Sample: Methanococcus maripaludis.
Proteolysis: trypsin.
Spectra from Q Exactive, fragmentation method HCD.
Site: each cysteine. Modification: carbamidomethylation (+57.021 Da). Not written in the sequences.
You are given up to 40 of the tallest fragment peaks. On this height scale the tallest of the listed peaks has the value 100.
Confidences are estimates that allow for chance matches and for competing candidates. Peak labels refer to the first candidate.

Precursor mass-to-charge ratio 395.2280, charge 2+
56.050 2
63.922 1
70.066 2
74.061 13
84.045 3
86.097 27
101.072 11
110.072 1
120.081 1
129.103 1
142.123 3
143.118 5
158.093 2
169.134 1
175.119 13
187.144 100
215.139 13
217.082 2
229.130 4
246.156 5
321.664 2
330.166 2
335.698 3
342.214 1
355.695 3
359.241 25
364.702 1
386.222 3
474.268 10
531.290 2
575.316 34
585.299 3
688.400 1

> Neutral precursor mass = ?
In daltons, 788.441, from (m/z − 1.00728) × 2.

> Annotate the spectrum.
74.061 -> a1+; 86.097 -> Imm-L/I; 158.093 -> y1-NH3+; 175.119 -> y1+; 187.144 -> a2+; 215.139 -> b2+; 217.082 -> int(TD); 229.130 -> y2-NH3+; 246.156 -> y2+; 330.166 -> int(LTD); 335.698 -> y6-H2O++; 342.214 -> y3-NH3+; 359.241 -> y3+; 386.222 -> precursor-H2O++; 474.268 -> y4+; 575.316 -> y5+; 688.400 -> y6+

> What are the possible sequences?
#1 TLTDIAR (99%)

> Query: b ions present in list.
b2.